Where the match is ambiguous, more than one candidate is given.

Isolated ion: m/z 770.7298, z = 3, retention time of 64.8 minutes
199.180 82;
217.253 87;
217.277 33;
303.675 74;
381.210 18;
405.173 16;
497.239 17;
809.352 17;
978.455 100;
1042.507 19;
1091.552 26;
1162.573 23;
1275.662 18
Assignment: IIKNDANHELAIGYETFYAK 0.90
Mass error: -0.7 ppm | Share of listed intensity explained: 54% | Bond coverage: 6 of 19 | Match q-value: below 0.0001 | Precursor neutral mass: 2309.168 Da
Ions assigned: {"y8": 978.46, "a2": 199.18, "y9": 1091.55, "y10": 1162.57, "y18 2+": 1042.51, "y3": 381.21, "y11": 1275.66}

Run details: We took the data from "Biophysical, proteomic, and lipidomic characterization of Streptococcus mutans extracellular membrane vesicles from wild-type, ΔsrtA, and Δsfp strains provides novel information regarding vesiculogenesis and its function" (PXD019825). Sample source (organism): Streptococcus mutans serotype C. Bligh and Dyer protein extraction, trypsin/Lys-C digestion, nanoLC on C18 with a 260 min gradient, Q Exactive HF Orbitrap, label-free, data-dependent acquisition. Experimental condition: material: cytoplasmic membrane; medium: Terleckyj defined medium; genotype: wild type. Proteins were cut into peptides with trypsin. Data acquired on Q Exactive HF.